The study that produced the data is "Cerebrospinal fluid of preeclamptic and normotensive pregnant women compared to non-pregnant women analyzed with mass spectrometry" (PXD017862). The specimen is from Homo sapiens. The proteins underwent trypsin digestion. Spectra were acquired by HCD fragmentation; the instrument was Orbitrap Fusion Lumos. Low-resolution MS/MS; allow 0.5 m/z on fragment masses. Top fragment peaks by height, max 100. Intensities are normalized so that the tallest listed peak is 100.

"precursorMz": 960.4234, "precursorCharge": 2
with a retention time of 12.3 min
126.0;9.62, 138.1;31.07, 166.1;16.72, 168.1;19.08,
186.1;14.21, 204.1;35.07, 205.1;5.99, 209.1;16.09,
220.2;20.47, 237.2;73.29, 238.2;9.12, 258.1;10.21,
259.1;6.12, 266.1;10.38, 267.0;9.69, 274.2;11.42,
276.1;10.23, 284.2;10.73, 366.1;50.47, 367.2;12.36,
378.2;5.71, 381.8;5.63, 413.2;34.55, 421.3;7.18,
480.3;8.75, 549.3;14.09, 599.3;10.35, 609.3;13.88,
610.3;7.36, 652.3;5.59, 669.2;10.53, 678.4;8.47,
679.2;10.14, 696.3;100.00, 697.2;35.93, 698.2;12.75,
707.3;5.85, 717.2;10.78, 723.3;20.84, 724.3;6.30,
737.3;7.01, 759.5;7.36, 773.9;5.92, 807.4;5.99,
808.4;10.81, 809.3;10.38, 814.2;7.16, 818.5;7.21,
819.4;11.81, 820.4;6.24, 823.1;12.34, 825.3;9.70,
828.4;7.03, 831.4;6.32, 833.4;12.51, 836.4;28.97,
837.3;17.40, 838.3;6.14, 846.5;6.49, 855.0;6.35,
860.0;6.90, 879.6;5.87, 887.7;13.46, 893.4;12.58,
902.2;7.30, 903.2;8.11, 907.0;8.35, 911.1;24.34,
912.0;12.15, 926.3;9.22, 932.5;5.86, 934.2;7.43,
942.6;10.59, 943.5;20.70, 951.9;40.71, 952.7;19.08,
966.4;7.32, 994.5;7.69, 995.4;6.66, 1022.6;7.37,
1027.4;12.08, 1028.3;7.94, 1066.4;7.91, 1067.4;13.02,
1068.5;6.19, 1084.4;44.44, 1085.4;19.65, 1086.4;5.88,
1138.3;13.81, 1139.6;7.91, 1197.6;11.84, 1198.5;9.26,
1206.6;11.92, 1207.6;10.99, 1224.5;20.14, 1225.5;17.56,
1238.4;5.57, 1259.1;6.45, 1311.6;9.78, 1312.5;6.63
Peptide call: VHENENIGTTEPGEHQE
Probability correct: 99%
Modified residues: none; Error: +1.5 ppm; Share of listed intensity explained: 55%; From protein: SPARC-like protein 1 (SPARCL1, Q14515); Precursor neutral mass: 1918.832 Da; Stretches of unproven order: P12-E14, Q16-E17
Ion assignments:
- 209.1: a_2+
- 237.2: b_2+
- 258.1: y_2-H2O+
- 276.1: y_2+
- 366.1: b_3+
- 367.2: b_3+ iso1
- 413.2: y_3+
- 480.3: b_4+
- 599.3: y_5+ or y_11++
- 609.3: b_5+
- 610.3: b_5+ iso1
- 679.2: y_6-NH3+
- 696.3: y_6+
- 697.2: y_6+ iso1
- 723.3: b_6+
- 724.3: b_6+ iso1
- 808.4: a_7+
- 819.4: b_7-NH3+
- 820.4: b_7-NH3+ iso1
- 825.3: y_7+
- 836.4: b_7+
- 837.3: b_7+ iso1
- 893.4: b_8+
- 911.1: y_16++
- 926.3: y_8+
- 951.9: precursor-H2O++
- 994.5: b_9+
- 1027.4: y_9+
- 1028.3: y_9+ iso1
- 1066.4: y_10-H2O+
- 1084.4: y_10+
- 1085.4: y_10+ iso1
- 1197.6: y_11+
- 1198.5: y_11+ iso1
- 1224.5: b_11+
- 1225.5: b_11+ iso1
- 1311.6: y_12+
- 1312.5: y_12+ iso1